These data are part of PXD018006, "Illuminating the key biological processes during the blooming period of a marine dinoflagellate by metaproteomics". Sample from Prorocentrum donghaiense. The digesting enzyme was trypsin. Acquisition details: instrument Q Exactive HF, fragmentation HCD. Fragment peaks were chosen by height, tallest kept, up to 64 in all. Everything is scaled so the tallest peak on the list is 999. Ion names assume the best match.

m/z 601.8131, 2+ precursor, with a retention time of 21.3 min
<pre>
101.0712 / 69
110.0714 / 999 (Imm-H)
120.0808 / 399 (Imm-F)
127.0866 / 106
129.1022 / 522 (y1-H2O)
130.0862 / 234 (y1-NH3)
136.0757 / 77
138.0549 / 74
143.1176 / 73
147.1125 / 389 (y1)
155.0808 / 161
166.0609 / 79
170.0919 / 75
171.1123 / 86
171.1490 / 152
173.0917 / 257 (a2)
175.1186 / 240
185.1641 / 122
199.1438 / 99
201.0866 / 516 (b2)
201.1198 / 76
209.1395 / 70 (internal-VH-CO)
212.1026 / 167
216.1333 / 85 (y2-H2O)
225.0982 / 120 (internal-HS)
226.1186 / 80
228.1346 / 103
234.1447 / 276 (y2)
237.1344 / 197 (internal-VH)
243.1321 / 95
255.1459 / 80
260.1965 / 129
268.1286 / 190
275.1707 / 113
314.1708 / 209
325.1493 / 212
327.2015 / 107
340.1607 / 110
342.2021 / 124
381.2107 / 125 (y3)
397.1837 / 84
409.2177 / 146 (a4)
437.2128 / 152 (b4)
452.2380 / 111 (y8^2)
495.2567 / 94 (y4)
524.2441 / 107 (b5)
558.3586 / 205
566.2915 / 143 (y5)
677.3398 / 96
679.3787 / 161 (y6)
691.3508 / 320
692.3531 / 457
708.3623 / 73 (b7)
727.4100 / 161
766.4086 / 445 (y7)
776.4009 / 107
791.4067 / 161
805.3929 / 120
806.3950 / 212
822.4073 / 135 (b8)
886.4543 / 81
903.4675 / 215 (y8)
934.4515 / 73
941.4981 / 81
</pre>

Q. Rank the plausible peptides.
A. AEVHSLANFSK, probability 99%

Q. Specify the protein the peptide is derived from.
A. EF-hand domain-containing protein (PCOR1329_LOCUS69824, A0ABN9WR78, Prorocentrum cordatum), residues 10 to 20.

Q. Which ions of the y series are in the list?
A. y1, y2, y3, y4, y5, y6, y7 and y8.